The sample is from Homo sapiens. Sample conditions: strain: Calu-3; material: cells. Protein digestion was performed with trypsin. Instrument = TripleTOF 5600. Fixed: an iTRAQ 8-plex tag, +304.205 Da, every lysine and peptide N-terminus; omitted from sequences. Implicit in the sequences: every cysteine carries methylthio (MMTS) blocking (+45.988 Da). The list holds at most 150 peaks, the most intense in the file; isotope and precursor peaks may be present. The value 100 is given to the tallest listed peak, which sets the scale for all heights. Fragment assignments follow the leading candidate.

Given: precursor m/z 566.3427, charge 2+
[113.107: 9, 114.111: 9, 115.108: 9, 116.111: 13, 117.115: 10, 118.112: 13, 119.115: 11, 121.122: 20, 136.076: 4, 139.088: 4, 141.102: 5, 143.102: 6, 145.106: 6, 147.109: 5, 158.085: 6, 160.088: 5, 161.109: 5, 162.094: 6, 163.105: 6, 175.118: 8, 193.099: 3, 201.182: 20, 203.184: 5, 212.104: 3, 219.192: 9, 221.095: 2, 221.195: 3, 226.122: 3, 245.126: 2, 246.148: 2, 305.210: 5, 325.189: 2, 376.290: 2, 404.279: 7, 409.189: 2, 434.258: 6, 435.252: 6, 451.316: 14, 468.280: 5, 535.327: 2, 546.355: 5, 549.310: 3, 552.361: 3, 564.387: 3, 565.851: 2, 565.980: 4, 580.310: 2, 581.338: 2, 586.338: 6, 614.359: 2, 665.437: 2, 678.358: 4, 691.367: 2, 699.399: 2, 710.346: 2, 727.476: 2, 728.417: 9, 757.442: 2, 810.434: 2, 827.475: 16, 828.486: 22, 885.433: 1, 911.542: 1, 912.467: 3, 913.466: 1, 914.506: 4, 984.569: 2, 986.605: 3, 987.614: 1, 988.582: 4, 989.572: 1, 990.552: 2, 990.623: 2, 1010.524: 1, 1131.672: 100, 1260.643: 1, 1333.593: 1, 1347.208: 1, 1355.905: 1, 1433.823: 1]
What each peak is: 113.107 = reporter ion, 114.111 = reporter ion, 115.108 = reporter ion, 116.111 = reporter ion, 117.115 = reporter ion, 118.112 = reporter ion, 119.115 = reporter ion, 121.122 = reporter ion, 175.118 = y1+, 245.126 = y2-NH3+, 305.210 = tag ion, 376.290 = a1+, 404.279 = b1+, 546.355 = b3+, 586.338 = y5+, 728.417 = y7+, 757.442 = b5+, 1131.672 = precursor+
Putative peptide: VAAPNLSR
Confidence: good
Molecular formula: C42[13C]7H86N15[15N]O14
Error: -0.5 ppm
Cleavages seen: 4 of 7
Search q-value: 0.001
Organism: Homo sapiens
Precursor neutral mass: 1130.671 Da